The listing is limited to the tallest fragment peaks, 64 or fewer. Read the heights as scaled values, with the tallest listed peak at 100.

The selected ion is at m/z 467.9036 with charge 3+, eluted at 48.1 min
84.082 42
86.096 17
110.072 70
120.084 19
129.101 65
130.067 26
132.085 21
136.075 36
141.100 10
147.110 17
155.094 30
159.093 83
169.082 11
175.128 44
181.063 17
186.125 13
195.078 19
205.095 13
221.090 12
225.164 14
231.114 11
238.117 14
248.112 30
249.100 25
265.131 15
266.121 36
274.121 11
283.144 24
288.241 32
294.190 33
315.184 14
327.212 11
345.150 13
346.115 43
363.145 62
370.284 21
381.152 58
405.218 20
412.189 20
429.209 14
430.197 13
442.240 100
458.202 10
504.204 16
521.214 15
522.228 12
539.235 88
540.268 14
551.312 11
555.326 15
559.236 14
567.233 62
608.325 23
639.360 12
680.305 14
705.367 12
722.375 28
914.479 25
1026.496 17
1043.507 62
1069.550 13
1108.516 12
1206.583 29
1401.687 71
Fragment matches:
| m/z | ion |
|---|---|
| 147.11 | y1+ |
| 551.31 | y4+ |
| 608.33 | y5+ |
| 722.38 | y6+ |
| 266.12 | b2+ |
| 381.15 | b3+ |
| 567.23 | b4+ |
| 680.31 | b5+ |
| 1108.52 | b9+ |
| 129.10 | y1-H2O+ |
| 405.22 | y3-H2O+ |
| 705.37 | y6-NH3+ |
| 248.11 | b2-H2O+ |
| 249.10 | b2-NH3+ |
| 363.15 | b3-H2O+ |
| 86.10 | immonium L/I |
| 110.07 | immonium H |
| 159.09 | immonium W |
Top hit: HQDWLNGKEFK
ID confidence: 0.99
Theoretical neutral mass: 1400.6837 Da; Share of listed intensity explained: 36%; Bonds covered: 8 of 10; Termini: one end was not made by the enzyme; Order not fixed by the main ion series: H1-Q2, K8-E9

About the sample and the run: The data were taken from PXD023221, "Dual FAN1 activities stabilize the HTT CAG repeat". Sample organism: Homo sapiens. Sample details: strain: HEK293T; material: cell lysate immunoprecipitate; genotype: transient overexpression of Myc-FAN1; treatment: pull-down with anti-c-Myc beads; extract: on-bead BS3 crosslinked tryptic peptides, SCX fractionated. Enzyme used for proteolysis: trypsin. Acquisition instrument: SYNAPT G2-Si.